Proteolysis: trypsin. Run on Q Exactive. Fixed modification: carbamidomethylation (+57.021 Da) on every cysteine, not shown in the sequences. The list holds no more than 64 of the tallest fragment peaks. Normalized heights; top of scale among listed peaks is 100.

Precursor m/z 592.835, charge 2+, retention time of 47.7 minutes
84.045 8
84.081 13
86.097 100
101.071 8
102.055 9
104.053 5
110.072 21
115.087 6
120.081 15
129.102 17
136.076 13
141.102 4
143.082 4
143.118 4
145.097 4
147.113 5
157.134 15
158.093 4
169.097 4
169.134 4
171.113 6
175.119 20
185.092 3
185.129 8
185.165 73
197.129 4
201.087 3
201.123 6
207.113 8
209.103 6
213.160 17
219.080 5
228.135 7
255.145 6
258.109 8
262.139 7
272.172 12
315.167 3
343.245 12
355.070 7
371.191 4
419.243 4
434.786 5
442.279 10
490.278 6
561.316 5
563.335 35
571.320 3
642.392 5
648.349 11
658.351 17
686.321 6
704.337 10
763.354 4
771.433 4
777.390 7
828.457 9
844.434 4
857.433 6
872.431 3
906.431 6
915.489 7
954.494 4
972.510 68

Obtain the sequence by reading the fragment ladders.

Precursor m/z 592.835, charge 2+, neutral mass 1183.655 Da.

y series, read from the C-terminus, starting from water plus a proton (19.018):
y1 175.119: +156.101 = R
y2 272.172: +97.053 = P
y4 442.279: +170.107 = perhaps A + V, or G + L/I (order unknown)
y5 571.320: +129.041 = E
y6 658.351: +87.031 = S
y7 771.433: +113.082 = L/I
y8 828.457: +57.024 = G
y9 915.489: +87.032 = S
y10 972.510: +57.021 = G
Last y ion to MH+: 212.15 = perhaps L/I + V (order unknown)

So far the sequence reads (212.15 Da)GSGLSE(170.107 Da)PR, with masses in place of the unread parts. I and L are not distinguished.

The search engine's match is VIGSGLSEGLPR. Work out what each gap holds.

The gap of 212.15 is VI, calculated 212.152.
The gap of 170.107 is GL, calculated 170.106.
Calculated mass 1183.656 Da; observed 1183.655 Da.

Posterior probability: 99%
Explained peaks: 84.05 is immonium E-H2O, 86.10 is immonium L/I, 102.06 is immonium E, 143.12 is internal-IG-CO, 158.09 is y1-NH3, 171.11 is internal-IG, 175.12 is y1, 185.17 is a2, 201.12 is internal-LS, 213.16 is b2, 255.15 is y2-NH3, 272.17 is y2, 315.17 is internal-IGSG, 442.28 is y4, 571.32 is y5, 658.35 is y6, 771.43 is y7, 828.46 is y8, 915.49 is y9, 954.49 is y10-H2O, 972.51 is y10